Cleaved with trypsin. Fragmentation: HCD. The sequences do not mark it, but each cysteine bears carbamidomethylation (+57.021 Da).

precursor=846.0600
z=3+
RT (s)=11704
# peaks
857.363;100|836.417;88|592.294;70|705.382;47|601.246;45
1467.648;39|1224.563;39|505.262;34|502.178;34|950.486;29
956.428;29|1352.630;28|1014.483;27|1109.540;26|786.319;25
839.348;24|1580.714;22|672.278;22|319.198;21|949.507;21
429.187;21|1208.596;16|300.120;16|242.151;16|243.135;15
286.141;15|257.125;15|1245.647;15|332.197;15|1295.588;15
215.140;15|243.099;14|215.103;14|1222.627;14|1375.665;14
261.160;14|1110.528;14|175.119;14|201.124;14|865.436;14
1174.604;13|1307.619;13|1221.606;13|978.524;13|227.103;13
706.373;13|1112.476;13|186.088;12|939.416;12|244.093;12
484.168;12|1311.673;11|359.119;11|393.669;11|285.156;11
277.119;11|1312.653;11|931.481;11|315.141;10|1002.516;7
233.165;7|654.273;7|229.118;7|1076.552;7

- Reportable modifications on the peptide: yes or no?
  Yes. On the peptide: acetylation on the N-terminus.

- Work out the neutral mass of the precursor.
  2535.158 Da, the result of (m/z minus 1.00728) times 3.

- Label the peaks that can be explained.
  319.198	y3
505.262	y5
592.294	y6
705.382	y7
836.417	y8
949.507	y9
1109.540	y10
1224.563	y11
1295.588	y12
1352.630	y13
1467.648	y14
1580.714	y15
243.099	b2
300.120	b3
502.178	b5
601.246	b6
672.278	b7
786.319	b8
857.363	b9
956.428	b10
201.124	y2-NH3
931.481	y9-H2O
1110.528	y22-NH3^2
484.168	b5-H2O
654.273	b7-H2O
839.348	b9-H2O
939.416	b10-NH3
215.103	a2
186.088	int. AN
229.118	int. LD
244.093	int. DGA
257.125	int. ANA
285.156	int. VAN
286.141	int. DVA
359.119	int. DGAD

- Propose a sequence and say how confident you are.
  [Acetyl]-AEGSDVANAVLDGADCIMLSGETAK, probability 99%